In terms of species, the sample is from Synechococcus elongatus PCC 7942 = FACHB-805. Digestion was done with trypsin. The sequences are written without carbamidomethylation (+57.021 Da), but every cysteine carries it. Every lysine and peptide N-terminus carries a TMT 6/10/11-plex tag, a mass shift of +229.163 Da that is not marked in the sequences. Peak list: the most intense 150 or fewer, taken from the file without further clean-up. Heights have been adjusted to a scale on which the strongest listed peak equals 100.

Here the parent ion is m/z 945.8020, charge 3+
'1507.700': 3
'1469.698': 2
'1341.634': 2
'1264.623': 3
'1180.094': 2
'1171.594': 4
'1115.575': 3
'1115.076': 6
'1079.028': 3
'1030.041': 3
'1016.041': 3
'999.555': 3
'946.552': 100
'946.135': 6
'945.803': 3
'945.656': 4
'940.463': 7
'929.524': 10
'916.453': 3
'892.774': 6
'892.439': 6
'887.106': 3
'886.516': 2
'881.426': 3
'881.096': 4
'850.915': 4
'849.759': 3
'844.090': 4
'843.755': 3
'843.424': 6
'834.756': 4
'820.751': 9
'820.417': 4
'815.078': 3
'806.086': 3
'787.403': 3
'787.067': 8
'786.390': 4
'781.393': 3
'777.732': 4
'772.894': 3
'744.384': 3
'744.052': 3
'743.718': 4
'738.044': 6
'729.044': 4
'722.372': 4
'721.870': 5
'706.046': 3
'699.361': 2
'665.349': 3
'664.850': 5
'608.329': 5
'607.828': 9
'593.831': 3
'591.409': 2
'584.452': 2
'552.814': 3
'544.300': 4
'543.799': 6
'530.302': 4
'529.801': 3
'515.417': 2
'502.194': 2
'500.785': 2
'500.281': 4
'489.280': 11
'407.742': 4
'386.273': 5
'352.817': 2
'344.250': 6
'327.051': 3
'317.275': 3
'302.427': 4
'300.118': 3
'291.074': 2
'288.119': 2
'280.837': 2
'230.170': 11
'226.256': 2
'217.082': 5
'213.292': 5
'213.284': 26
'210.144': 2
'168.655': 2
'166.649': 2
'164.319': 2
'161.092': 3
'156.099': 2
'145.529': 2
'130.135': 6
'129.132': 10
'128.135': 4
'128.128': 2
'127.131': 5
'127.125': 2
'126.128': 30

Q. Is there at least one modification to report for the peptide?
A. The answer is no.

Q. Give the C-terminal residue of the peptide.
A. It is alanine (A).

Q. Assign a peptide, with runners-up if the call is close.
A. RPSPFANSQNNEEKGNETSEAA (prob. 99%)

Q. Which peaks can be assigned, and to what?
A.
ion	m/z
reporter ion	126.128
reporter ion	127.125
reporter ion	127.131
reporter ion	128.128
reporter ion	128.135
reporter ion	129.132
reporter ion	130.135
y2	161.092
whole tag	230.170
SEA internal	288.119
b1	386.273
b5^2+	407.742
b7^2+	500.281
b7^2+ iso1	500.785
b8^2+	543.799
b8^2+ iso1	544.300
b9^2+	607.828
b9^2+ iso1	608.329
b10^2+	664.850
b10^2+ iso1	665.349
b11^2+	721.870
b11^2+ iso1	722.372
b12^2+	786.390
b13^2+	850.915
p^3+	945.803
p^3+ iso1	946.135
b7	999.555
b16^2+	1115.076
b16^2+ iso1	1115.575
y10	1264.623
y12	1507.700

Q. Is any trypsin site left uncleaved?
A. Missed cleavage count: 1; located after K14.

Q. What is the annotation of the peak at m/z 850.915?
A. Ion: b13^2+. m/z: 850.915. Corresponds to the first 13 residues (RPSPFANSQNNEE), charge 2+.

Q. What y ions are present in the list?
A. y2, y10 and y12.

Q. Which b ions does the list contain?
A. b1, b5, b7, b8, b9, b10, b11, b12, b13 and b16.